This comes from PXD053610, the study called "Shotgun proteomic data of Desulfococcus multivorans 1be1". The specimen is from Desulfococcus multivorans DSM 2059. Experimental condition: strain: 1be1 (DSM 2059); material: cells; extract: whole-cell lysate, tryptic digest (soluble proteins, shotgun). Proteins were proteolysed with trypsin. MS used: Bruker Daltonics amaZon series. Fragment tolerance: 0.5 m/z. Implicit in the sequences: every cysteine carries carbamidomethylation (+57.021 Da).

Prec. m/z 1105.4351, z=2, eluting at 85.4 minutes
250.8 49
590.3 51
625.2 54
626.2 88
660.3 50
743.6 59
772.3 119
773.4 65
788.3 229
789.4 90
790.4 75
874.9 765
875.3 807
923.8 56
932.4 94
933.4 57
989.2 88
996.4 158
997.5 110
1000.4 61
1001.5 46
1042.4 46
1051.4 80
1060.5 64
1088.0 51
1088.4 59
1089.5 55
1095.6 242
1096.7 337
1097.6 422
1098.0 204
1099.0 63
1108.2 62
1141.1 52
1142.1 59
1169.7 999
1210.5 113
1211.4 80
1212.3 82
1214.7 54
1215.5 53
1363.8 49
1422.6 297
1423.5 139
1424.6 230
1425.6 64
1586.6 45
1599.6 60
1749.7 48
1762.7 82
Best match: AFQDYYPDDVSHCYGCGR
Match probability: 0.90
Mods: only the fixed ones | Precursor error: -3.3 ppm | Matched intensity: 42% | Backbone bonds with an ion: 8 of 17 | Protein: Acyl-coenzyme A thioesterase THEM4 (dsmv_0026, S7U1Q3) | Position in protein: 5-22 | Precursor neutral mass: 2208.856 Da | Residues whose order the peaks leave open: A1-Q3, P7-D8, S11-H12, C13-R18
Peak identities:
- 772.3: y6
- 996.4: y8
- 1095.6: y9
- 1210.5: y10
- 1422.6: y12
- 875.3: y14^2+
- 932.4: y15^2+
- 625.2: b5
- 788.3: b6
- 1000.4: b8
- 1214.7: b10
- 1096.7: parent-H2O^2+
- 773.4: y6 13C
- 789.4: b6 13C
- 997.5: y8 13C
- 1001.5: b8 13C
- 1211.4: y10 13C
- 1423.5: y12 13C